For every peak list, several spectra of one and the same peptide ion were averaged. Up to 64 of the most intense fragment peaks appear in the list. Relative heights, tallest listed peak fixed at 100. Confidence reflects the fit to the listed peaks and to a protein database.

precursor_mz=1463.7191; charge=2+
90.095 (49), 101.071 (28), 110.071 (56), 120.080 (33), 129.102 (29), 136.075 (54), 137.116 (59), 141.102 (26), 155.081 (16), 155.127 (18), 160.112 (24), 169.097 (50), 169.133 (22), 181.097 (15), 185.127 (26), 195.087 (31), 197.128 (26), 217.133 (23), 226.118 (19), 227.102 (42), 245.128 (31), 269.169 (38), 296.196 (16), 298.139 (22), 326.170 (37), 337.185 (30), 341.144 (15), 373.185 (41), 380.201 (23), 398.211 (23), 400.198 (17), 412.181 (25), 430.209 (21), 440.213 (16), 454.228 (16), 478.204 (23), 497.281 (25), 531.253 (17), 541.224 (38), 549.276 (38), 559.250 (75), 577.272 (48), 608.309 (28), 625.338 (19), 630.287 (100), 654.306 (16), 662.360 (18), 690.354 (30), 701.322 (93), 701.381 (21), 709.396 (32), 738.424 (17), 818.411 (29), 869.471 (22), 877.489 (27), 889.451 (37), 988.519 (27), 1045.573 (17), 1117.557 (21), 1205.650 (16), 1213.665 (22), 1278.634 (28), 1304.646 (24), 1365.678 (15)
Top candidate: HGGPEVLQAVEFTPADPAENEIQVENK[Label:13C(6)15N(2)] 99%
Mods: a heavy SILAC label on K27; Molecular formula: C121[13C]6H196N32[15N]2O45; Bond coverage: 16 of 26; Source protein: Quinone oxidoreductase 1 (qorA, P28304); Residues whose order the peaks leave open: H1-G2, G3-E5, F12-T13, P14-D16, P17-E21
Labelled peaks: 137.116 -> y1-H2O, 110.071 -> immonium H, 577.272 -> b6, 541.224 -> int(PAENE), 269.169 -> y2, 549.276 -> a6, 326.170 -> int(PEV), 889.451 -> b9, 120.080 -> immonium F, 195.087 -> b2, 690.354 -> b7, 818.411 -> b8, 101.071 -> immonium Q, 608.309 -> y5-NH3, 1278.634 -> y11, 988.519 -> b10, 412.181 -> int(PAEN), 497.281 -> y4, 380.201 -> y3-H2O, 478.204 -> b5, 398.211 -> y3, 298.139 -> int(PAE), 1117.557 -> b11, 625.338 -> y5, 662.360 -> a7, 155.127 -> y1, 738.424 -> y6, 654.306 -> int(PAENEI), 1365.678 -> b13, 341.144 -> int(GGPE)

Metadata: Source organism: Escherichia coli. The experiment used HCD for fragmentation.